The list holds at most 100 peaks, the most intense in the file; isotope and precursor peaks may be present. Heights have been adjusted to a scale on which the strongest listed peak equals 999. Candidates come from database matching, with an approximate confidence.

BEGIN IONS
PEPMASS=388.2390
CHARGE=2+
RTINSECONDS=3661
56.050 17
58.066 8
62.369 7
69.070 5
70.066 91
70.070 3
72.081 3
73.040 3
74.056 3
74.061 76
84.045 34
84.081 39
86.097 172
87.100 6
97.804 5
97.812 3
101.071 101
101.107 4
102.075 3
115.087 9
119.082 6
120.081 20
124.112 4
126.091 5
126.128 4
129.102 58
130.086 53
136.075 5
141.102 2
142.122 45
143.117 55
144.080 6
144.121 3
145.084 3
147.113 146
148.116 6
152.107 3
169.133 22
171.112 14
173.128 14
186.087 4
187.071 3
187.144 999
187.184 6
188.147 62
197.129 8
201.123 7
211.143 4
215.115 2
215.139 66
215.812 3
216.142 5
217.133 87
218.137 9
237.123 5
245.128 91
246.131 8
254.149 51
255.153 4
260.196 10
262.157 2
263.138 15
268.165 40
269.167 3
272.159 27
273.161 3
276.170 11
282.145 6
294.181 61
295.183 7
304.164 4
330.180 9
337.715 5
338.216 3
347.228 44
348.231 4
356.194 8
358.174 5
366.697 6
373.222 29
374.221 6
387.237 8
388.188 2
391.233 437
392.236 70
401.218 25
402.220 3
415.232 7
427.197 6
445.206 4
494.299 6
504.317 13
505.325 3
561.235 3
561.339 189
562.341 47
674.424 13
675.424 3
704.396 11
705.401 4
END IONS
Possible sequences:
1. TIGLPFK - 0.99
Molecular formula: C38H62N8O9
Precursor mass error: -0.7 ppm
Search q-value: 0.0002
Observed mass: 774.463 Da
Stretches of unproven order: none
Fragment assignments:
* 70.07 = Imm-P
* 74.06 = a1
* 84.08 = Imm-K-NH3
* 86.10 = Imm-L/I
* 87.10 = Imm-L/I isotope
* 101.11 = Imm-K
* 120.08 = Imm-F
* 129.10 = y1-H2O
* 130.09 = y1-NH3
* 143.12 = internal IG-CO
* 144.12 = internal IG-CO isotope
* 147.11 = y1
* 148.12 = y1 isotope
* 171.11 = internal IG
* 187.14 = a2
* 188.15 = a2 isotope
* 197.13 = b2-H2O
* 211.14 = internal LP
* 215.14 = b2
* 216.14 = b2 isotope
* 217.13 = internal PF-CO
* 218.14 = internal PF-CO isotope
* 245.13 = internal PF
* 246.13 = internal PF isotope
* 254.15 = b3-H2O
* 255.15 = b3-H2O isotope
* 268.17 = internal GLP
* 269.17 = internal GLP isotope
* 272.16 = b3
* 273.16 = b3 isotope
* 276.17 = y2-H2O
* 294.18 = y2
* 295.18 = y2 isotope
* 337.72 = y6++
* 338.22 = y6++ isotope
* 373.22 = y3-H2O
* 391.23 = y3
* 392.24 = y3 isotope
* 415.23 = internal GLPF
* 504.32 = y4
* 505.33 = y4 isotope
* 561.34 = y5
* 562.34 = y5 isotope
* 674.42 = y6
* 675.42 = y6 isotope

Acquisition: Derived from Segatella baroniae B14. Sample details: strain: B14; material: cells; medium: M2-B. Proteolysis: trypsin. Tandem mass spectra were obtained on Q Exactive HF by means of HCD fragmentation.